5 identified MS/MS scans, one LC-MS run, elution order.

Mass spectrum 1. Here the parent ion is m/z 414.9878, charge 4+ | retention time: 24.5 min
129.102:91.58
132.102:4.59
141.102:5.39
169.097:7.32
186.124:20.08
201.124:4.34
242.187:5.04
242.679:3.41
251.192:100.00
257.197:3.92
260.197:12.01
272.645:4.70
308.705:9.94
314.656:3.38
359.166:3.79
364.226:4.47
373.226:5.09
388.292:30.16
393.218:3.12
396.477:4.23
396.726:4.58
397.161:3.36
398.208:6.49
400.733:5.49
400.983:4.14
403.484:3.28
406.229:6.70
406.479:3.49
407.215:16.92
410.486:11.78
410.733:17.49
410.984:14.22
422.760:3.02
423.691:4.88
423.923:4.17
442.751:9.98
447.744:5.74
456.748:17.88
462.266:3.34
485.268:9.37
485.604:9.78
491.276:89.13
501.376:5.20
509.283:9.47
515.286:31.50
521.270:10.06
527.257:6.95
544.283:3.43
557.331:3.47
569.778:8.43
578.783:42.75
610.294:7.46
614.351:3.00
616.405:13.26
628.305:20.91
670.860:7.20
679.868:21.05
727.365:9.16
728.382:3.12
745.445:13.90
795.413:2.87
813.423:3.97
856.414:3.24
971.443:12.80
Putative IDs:
#1 GKSDRPATVEDLKKL, probability 99%
Calculated mass: 1655.9206 Da
Precursor mass error: +0.9 ppm
Order not fixed by the main ion series: P6-T8
Assignments:
129.102:91.58 <?>
132.102:4.59 <y1>
141.102:5.39 <?>
169.097:7.32 <b2-NH3>
186.124:20.08 <b2>
201.124:4.34 <internal-TV>
242.187:5.04 <y2-H2O>
242.679:3.41 <y4-NH3 2+>
251.192:100.00 <y4 2+>
257.197:3.92 <internal-KK>
260.197:12.01 <y2>
272.645:4.70 <b5 2+>
308.705:9.94 <y5 2+>
314.656:3.38 <?>
359.166:3.79 <internal-SDR>
364.226:4.47 <?>
373.226:5.09 <y6 2+>
388.292:30.16 <y3>
393.218:3.12 <?>
396.477:4.23 <?>
396.726:4.58 <?>
397.161:3.36 <?>
398.208:6.49 <b8-H2O 2+>
400.733:5.49 <y14 4+>
400.983:4.14 <y14 4+ M+1>
403.484:3.28 <?>
406.229:6.70 <?>
406.479:3.49 <?>
407.215:16.92 <b8 2+>
410.486:11.78 <p-H2O 4+>
410.733:17.49 <p-NH3 4+>
410.984:14.22 <p-NH3 4+ M+1>
422.760:3.02 <y7 2+>
423.691:4.88 <?>
423.923:4.17 <y11 3+>
442.751:9.98 <?>
447.744:5.74 <b9-H2O 2+>
456.748:17.88 <b9 2+>
462.266:3.34 <y12 3+>
485.268:9.37 <?>
485.604:9.78 <?>
491.276:89.13 <y13 3+>
501.376:5.20 <y4>
509.283:9.47 <b14 3+>
515.286:31.50 <?>
521.270:10.06 <b10 2+>
527.257:6.95 <b5-NH3>
544.283:3.43 <b5>
557.331:3.47 <y10 2+>
569.778:8.43 <b11-H2O 2+>
578.783:42.75 <b11 2+>
610.294:7.46 <?>
614.351:3.00 <?>
616.405:13.26 <y5>
628.305:20.91 <?>
670.860:7.20 <?>
679.868:21.05 <?>
727.365:9.16 <?>
728.382:3.12 <?>
745.445:13.90 <y6>
795.413:2.87 <b8-H2O>
813.423:3.97 <b8>
856.414:3.24 <?>
971.443:12.80 <?>

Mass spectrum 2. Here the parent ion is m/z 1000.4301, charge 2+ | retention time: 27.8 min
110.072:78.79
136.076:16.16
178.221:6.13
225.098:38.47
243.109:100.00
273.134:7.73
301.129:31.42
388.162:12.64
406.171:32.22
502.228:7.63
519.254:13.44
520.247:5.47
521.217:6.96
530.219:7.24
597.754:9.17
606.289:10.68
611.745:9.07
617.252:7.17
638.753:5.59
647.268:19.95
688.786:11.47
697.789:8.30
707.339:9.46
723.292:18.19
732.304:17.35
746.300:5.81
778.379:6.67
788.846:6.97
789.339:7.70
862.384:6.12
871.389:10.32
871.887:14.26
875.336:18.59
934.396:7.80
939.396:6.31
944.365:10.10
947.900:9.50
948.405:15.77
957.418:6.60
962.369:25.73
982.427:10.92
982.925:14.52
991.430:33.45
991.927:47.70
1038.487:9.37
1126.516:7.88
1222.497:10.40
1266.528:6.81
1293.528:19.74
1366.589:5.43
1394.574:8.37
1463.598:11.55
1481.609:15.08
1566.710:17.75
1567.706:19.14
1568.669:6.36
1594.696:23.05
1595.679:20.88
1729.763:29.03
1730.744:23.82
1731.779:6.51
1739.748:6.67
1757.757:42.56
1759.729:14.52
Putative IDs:
#1 EESRDEESPYATSLYHS, probability 99%
Calculated mass: 1998.8443 Da
Precursor mass error: +0.7 ppm
Order not fixed by the main ion series: S3-R4
Assignments:
110.072:78.79 <imm H>
136.076:16.16 <imm Y>
178.221:6.13 <?>
225.098:38.47 <y2-H2O>
243.109:100.00 <y2>
273.134:7.73 <internal-YH-CO>
301.129:31.42 <internal-YH>
388.162:12.64 <y3-H2O>
406.171:32.22 <y3>
502.228:7.63 <b4>
519.254:13.44 <y4>
520.247:5.47 <?>
521.217:6.96 <b9-H2O 2+>
530.219:7.24 <b9 2+>
597.754:9.17 <?>
606.289:10.68 <y5>
611.745:9.07 <b10 2+>
617.252:7.17 <b5>
638.753:5.59 <b11-NH3 2+>
647.268:19.95 <b11 2+>
688.786:11.47 <b12-H2O 2+>
697.789:8.30 <b12 2+>
707.339:9.46 <y6>
723.292:18.19 <?>
732.304:17.35 <b13-H2O 2+>
746.300:5.81 <b6>
778.379:6.67 <y7>
788.846:6.97 <b14-H2O 2+>
789.339:7.70 <b14-NH3 2+>
862.384:6.12 <y15-H2O 2+>
871.389:10.32 <y15 2+>
871.887:14.26 <y15 2+ M+1>
875.336:18.59 <b7>
934.396:7.80 <?>
939.396:6.31 <b16-NH3 2+>
944.365:10.10 <b8-H2O>
947.900:9.50 <b16 2+>
948.405:15.77 <b16 2+ M+1>
957.418:6.60 <?>
962.369:25.73 <b8>
982.427:10.92 <?>
982.925:14.52 <?>
991.430:33.45 <p-H2O 2+>
991.927:47.70 <p-NH3 2+>
1038.487:9.37 <y9>
1126.516:7.88 <?>
1222.497:10.40 <b10>
1266.528:6.81 <?>
1293.528:19.74 <b11>
1366.589:5.43 <a12>
1394.574:8.37 <b12>
1463.598:11.55 <b13-H2O>
1481.609:15.08 <b13>
1566.710:17.75 <?>
1567.706:19.14 <?>
1568.669:6.36 <?>
1594.696:23.05 <b14>
1595.679:20.88 <?>
1729.763:29.03 <a15>
1730.744:23.82 <?>
1731.779:6.51 <?>
1739.748:6.67 <b15-H2O>
1757.757:42.56 <b15>
1759.729:14.52 <?>

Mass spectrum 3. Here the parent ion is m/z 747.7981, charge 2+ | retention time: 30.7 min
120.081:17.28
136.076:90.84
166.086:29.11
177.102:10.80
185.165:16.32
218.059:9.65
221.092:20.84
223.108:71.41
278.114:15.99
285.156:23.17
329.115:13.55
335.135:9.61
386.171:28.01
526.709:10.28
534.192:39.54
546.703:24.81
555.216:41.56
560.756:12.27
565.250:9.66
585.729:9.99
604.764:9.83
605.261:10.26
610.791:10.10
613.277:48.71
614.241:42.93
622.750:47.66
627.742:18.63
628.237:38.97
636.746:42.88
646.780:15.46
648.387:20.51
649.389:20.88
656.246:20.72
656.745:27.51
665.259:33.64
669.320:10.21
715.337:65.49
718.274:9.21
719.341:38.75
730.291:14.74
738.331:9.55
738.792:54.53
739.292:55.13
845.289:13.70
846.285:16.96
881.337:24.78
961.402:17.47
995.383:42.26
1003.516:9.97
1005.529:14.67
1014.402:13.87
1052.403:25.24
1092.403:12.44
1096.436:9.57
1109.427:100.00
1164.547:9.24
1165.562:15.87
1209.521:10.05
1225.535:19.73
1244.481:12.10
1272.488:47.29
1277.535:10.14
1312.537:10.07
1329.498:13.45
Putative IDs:
#1 GC[Carbamidomethyl]C[Carbamidomethyl]RPSYNGGYGF, probability 99%
Calculated mass: 1493.5816 Da
Precursor mass error: +0.0 ppm
Order not fixed by the main ion series: G1-C2, C3-R4, P5-S6
Assignments:
120.081:17.28 <imm F>
136.076:90.84 <imm Y>
166.086:29.11 <y1>
177.102:10.80 <?>
185.165:16.32 <?>
218.059:9.65 <b2>
221.092:20.84 <internal-GY>
223.108:71.41 <y2>
278.114:15.99 <internal-YN>
285.156:23.17 <?>
329.115:13.55 <?>
335.135:9.61 <internal-YNG>
386.171:28.01 <y3>
526.709:10.28 <b9 2+>
534.192:39.54 <b4>
546.703:24.81 <b10-NH3 2+>
555.216:41.56 <b10 2+>
560.756:12.27 <?>
565.250:9.66 <?>
585.729:9.99 <?>
604.764:9.83 <?>
605.261:10.26 <?>
610.791:10.10 <?>
613.277:48.71 <?>
614.241:42.93 <?>
622.750:47.66 <?>
627.742:18.63 <b11-H2O 2+>
628.237:38.97 <b11-NH3 2+>
636.746:42.88 <b11 2+>
646.780:15.46 <?>
648.387:20.51 <?>
649.389:20.88 <?>
656.246:20.72 <b12-H2O 2+>
656.745:27.51 <b12-NH3 2+>
665.259:33.64 <b12 2+>
669.320:10.21 <?>
715.337:65.49 <?>
718.274:9.21 <b6>
719.341:38.75 <?>
730.291:14.74 <?>
738.331:9.55 <?>
738.792:54.53 <p-H2O 2+>
739.292:55.13 <p-NH3 2+>
845.289:13.70 <?>
846.285:16.96 <?>
881.337:24.78 <b7>
961.402:17.47 <y9>
995.383:42.26 <b8>
1003.516:9.97 <?>
1005.529:14.67 <?>
1014.402:13.87 <?>
1052.403:25.24 <b9>
1092.403:12.44 <b10-NH3>
1096.436:9.57 <?>
1109.427:100.00 <b10>
1164.547:9.24 <?>
1165.562:15.87 <?>
1209.521:10.05 <?>
1225.535:19.73 <?>
1244.481:12.10 <?>
1272.488:47.29 <b11>
1277.535:10.14 <y11>
1312.537:10.07 <?>
1329.498:13.45 <b12>

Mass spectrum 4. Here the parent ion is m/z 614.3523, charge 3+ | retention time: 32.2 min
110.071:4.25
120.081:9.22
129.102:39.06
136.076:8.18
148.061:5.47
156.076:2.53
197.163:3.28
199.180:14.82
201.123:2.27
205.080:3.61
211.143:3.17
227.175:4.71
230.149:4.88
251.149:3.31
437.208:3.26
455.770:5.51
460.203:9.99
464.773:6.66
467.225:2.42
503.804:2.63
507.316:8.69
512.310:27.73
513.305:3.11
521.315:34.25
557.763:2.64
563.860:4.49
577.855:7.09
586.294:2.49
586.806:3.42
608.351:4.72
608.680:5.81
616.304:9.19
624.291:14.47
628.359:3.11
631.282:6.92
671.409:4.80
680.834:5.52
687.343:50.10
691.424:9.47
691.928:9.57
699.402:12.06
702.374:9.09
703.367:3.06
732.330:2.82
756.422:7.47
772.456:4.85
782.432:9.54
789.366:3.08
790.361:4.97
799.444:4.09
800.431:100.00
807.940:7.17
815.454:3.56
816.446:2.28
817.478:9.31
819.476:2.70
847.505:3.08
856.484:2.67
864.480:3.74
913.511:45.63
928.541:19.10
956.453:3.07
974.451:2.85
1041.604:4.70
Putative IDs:
#1 LLGRGMATKLLARPGTGE, probability 99%
Calculated mass: 1840.0353 Da
Precursor mass error: -0.1 ppm
Order not fixed by the main ion series: G3-M6, P14-T16
Assignments:
110.071:4.25 <?>
120.081:9.22 <?>
129.102:39.06 <?>
136.076:8.18 <?>
148.061:5.47 <y1>
156.076:2.53 <?>
197.163:3.28 <?>
199.180:14.82 <a2>
201.123:2.27 <?>
205.080:3.61 <y2>
211.143:3.17 <?>
227.175:4.71 <b2>
230.149:4.88 <internal-TK>
251.149:3.31 <?>
437.208:3.26 <?>
455.770:5.51 <b9-H2O 2+>
460.203:9.99 <y5>
464.773:6.66 <b9 2+>
467.225:2.42 <?>
503.804:2.63 <?>
507.316:8.69 <?>
512.310:27.73 <b10-H2O 2+>
513.305:3.11 <?>
521.315:34.25 <b10 2+>
557.763:2.64 <?>
563.860:4.49 <?>
577.855:7.09 <b11 2+>
586.294:2.49 <?>
586.806:3.42 <?>
608.351:4.72 <p-H2O 3+>
608.680:5.81 <p-NH3 3+>
616.304:9.19 <y6>
624.291:14.47 <?>
628.359:3.11 <b6>
631.282:6.92 <?>
671.409:4.80 <?>
680.834:5.52 <?>
687.343:50.10 <y7>
691.424:9.47 <b13 2+>
691.928:9.57 <b13 2+ M+1>
699.402:12.06 <b7>
702.374:9.09 <?>
703.367:3.06 <?>
732.330:2.82 <?>
756.422:7.47 <?>
772.456:4.85 <?>
782.432:9.54 <b8-H2O>
789.366:3.08 <?>
790.361:4.97 <?>
799.444:4.09 <?>
800.431:100.00 <b8>
807.940:7.17 <y16 2+>
815.454:3.56 <?>
816.446:2.28 <?>
817.478:9.31 <?>
819.476:2.70 <?>
847.505:3.08 <b17 2+>
856.484:2.67 <?>
864.480:3.74 <y17 2+>
913.511:45.63 <y9>
928.541:19.10 <b9>
956.453:3.07 <?>
974.451:2.85 <?>
1041.604:4.70 <?>

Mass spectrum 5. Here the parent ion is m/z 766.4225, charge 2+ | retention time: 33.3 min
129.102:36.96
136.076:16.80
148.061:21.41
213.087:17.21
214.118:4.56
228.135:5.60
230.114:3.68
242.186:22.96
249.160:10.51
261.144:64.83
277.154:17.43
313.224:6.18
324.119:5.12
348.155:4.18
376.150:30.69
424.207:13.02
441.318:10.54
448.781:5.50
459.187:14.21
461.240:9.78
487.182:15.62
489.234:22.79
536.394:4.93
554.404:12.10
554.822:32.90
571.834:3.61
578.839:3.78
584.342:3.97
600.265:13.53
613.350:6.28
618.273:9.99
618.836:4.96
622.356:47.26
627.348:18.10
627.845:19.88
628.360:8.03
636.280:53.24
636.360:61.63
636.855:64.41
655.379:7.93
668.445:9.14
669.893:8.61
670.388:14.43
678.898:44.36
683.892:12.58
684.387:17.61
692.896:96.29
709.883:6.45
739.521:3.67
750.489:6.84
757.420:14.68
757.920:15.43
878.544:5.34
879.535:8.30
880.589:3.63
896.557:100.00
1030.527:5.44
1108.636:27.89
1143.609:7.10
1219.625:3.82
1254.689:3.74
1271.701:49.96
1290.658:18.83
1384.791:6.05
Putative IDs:
#1 LKAKLNVEPDYLE, probability 99%
Calculated mass: 1530.8294 Da
Precursor mass error: +0.7 ppm
Order not fixed by the main ion series: V7-E8, P9-D10
Assignments:
129.102:36.96 <?>
136.076:16.80 <imm Y>
148.061:21.41 <y1>
213.087:17.21 <internal-PD>
214.118:4.56 <internal-NV>
228.135:5.60 <internal-LN>
230.114:3.68 <?>
242.186:22.96 <b2>
249.160:10.51 <internal-YL-CO>
261.144:64.83 <y2>
277.154:17.43 <internal-YL>
313.224:6.18 <b3>
324.119:5.12 <?>
348.155:4.18 <?>
376.150:30.69 <internal-PDY>
424.207:13.02 <y3>
441.318:10.54 <b4>
448.781:5.50 <b8 2+>
459.187:14.21 <?>
461.240:9.78 <?>
487.182:15.62 <?>
489.234:22.79 <internal-PDYL>
536.394:4.93 <b5-H2O>
554.404:12.10 <b5>
554.822:32.90 <b10 2+>
571.834:3.61 <?>
578.839:3.78 <?>
584.342:3.97 <?>
600.265:13.53 <?>
613.350:6.28 <?>
618.273:9.99 <y5-H2O>
618.836:4.96 <?>
622.356:47.26 <?>
627.348:18.10 <b11-H2O 2+>
627.845:19.88 <b11-NH3 2+>
628.360:8.03 <?>
636.280:53.24 <?>
636.360:61.63 <?>
636.855:64.41 <?>
655.379:7.93 <?>
668.445:9.14 <b6>
669.893:8.61 <?>
670.388:14.43 <?>
678.898:44.36 <?>
683.892:12.58 <b12-H2O 2+>
684.387:17.61 <b12-NH3 2+>
692.896:96.29 <b12 2+>
709.883:6.45 <y12 2+>
739.521:3.67 <?>
750.489:6.84 <b7-NH3>
757.420:14.68 <p-H2O 2+>
757.920:15.43 <p-H2O 2+ M+1>
878.544:5.34 <b8-H2O>
879.535:8.30 <b8-NH3>
880.589:3.63 <?>
896.557:100.00 <b8>
1030.527:5.44 <?>
1108.636:27.89 <b10>
1143.609:7.10 <?>
1219.625:3.82 <y10>
1254.689:3.74 <?>
1271.701:49.96 <b11>
1290.658:18.83 <y11>
1384.791:6.05 <b12>

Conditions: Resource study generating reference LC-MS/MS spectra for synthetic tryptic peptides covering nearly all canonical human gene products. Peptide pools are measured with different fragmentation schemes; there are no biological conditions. Conditions of this sample: run type: standard. Note that fragmentation was by HCD. These are synthetic peptides, not a digest.